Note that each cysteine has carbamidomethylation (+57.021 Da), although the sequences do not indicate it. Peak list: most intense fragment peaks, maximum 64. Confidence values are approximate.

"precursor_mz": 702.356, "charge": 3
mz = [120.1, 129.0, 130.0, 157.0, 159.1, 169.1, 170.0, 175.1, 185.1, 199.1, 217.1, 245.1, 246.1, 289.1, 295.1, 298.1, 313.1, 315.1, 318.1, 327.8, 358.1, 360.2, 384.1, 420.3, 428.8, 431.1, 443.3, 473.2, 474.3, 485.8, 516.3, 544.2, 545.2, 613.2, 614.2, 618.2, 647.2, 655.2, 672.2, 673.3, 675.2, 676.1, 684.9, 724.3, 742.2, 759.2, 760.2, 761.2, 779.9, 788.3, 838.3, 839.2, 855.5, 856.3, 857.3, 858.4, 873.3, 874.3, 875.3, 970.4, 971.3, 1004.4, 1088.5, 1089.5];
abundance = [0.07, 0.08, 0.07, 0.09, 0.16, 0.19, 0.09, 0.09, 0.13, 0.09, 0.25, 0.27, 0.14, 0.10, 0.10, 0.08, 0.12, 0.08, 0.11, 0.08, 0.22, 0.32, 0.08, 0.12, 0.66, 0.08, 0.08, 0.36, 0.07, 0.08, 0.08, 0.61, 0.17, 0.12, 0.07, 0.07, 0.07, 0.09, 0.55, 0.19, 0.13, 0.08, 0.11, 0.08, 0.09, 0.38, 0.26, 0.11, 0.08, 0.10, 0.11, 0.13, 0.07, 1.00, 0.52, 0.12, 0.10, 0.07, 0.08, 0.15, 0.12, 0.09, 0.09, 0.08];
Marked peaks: 175.1 [y1], 289.1 [y2], 360.2 [y3], 473.2 [y4], 544.2 [y5], 672.2 [y6], 759.2 [y7], 856.3 [y8], 428.8 [y8^2+], 970.4 [y9], 485.8 [y9^2+], 245.1 [b2], 358.1 [b3], 618.2 [b5], 675.2 [b6], 788.3 [b7], 875.3 [b8], 1004.4 [b9], 873.3 [b16^2+], 157.0 [y1-H2O], 655.2 [y6-NH3], 838.3 [y8-H2O], 217.1 [a2], 443.3 [a4], 647.2 [a6], 474.3 [y4 M+1], 545.2 [y5 M+1], 673.3 [y6 M+1], 857.3 [y8 M+1]
Possible peptides:
#1 LMLLM(+15.99)GLSEMNPSQALANR, probability 0.99
Modified residues: oxidation on M5; Elemental formula: C88H153N25O28S3; Monoisotopic mass: 2104.0479 Da; Intensity explained: 66%; Organism: Drosophila melanogaster; Residues the ladder does not order: L1-M2, L4-M5

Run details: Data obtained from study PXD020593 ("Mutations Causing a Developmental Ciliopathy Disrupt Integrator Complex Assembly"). The study's record names Drosophila melanogaster and Homo sapiens. Experimental condition: strain: S2. The protein sample was treated with trypsin for digestion. Tandem mass spectra were obtained on Orbitrap Fusion. The fragment scans are low resolution (about ±0.5 m/z).